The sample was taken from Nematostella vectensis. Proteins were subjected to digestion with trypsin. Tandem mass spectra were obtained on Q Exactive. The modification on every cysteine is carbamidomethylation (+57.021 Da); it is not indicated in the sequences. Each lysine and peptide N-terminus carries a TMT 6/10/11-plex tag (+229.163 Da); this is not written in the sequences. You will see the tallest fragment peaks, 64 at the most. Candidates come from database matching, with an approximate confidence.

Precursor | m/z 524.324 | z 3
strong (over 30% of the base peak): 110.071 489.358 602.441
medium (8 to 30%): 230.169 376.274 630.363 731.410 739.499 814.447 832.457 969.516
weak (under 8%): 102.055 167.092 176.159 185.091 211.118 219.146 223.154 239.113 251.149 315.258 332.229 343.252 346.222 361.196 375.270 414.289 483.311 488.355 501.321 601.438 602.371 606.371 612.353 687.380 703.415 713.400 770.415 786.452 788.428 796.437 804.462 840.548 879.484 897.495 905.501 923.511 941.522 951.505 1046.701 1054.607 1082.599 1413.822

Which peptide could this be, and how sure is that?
{"LASETTHLLK": "99%"}

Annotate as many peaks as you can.
376.274 y1, 489.358 y2, 602.441 y3, 739.499 y4, 840.548 y5, 343.252 b1, 414.289 b2, 501.321 b3, 630.363 b4, 731.410 b5, 832.457 b6, 969.516 b7, 1082.599 b8, 483.311 b3-H2O, 612.353 b4-H2O, 713.400 b5-H2O, 814.447 b6-H2O, 951.505 b7-H2O, 315.258 a1, 602.371 a4, 703.415 a5, 804.462 a6, 941.522 a7, 1054.607 a8, 211.118 int(TH-CO), 223.154 int(HL-CO), 239.113 int(TH), 251.149 int(HL), 102.055 immonium E, 110.071 immonium H, 230.169 cleaved tag

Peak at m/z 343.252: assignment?
The peak at m/z 343.252 is assigned to b1, which represents the first residue (L), charge 1+.

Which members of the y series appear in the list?
y1, y2, y3, y4 and y5.

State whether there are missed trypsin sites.
No missed sites.

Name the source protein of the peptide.
t-SNARE coiled-coil homology domain-containing protein (NEMVEDRAFT_v1g227259, A7SJJ7), residues 96 to 105.